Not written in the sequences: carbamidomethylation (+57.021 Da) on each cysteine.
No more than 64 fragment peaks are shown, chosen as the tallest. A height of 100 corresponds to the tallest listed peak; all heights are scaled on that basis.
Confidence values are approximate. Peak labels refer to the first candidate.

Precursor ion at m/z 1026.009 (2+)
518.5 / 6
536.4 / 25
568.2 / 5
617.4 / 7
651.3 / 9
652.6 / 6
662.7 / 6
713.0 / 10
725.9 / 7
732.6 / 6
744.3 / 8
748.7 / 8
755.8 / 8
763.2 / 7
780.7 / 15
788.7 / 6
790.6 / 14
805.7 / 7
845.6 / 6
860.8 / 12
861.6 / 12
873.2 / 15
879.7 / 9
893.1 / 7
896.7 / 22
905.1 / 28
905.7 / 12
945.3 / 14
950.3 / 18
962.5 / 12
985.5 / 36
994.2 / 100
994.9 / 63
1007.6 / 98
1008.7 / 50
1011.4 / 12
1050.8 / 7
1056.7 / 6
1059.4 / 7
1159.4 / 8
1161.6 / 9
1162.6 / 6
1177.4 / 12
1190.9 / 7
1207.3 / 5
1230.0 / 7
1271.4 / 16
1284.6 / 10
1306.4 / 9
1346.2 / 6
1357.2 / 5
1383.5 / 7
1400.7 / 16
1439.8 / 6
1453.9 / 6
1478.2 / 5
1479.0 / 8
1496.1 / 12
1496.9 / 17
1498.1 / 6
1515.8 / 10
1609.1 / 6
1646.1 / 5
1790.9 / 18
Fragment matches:
985.5 b_9-17
905.1 y_16^2
536.4 y_4
1790.9 b_16
1271.4 b_12
1400.7 b_13
780.7 y_6
861.6 y_7-18
1177.4 y_10
1515.8 b_14
651.3 y_5
879.7 y_7
748.7 y_13^2
1059.4 b_10
Rank 1: LEAELGNM[Oxidation]QGLVEDFKNK
Confidence: 99%
PTMs: oxidation on M8
Elemental formula: C88H143N23O31S
Calculated mass: 2050.0041 Da
Explained intensity: 24%
Bond coverage: 9 of 17
Source protein: Keratin, type II cytoskeletal 8 (KRT8, P05787)
Neutral mass: 2050.003 Da
Order not fixed by the main ion series: L1-E2, A3-L5, G6-M8, Q9-G10, F15-K16, N17-K18

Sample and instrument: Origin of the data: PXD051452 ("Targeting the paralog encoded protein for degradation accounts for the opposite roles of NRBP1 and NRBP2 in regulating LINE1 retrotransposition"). Biological source: Homo sapiens. The sample: strain: MCF-7; material: cells; extract: immunoprecipitate, in-gel trypsin digest. The enzyme used for digestion was trypsin. The fragment scans are low resolution (about ±0.5 m/z).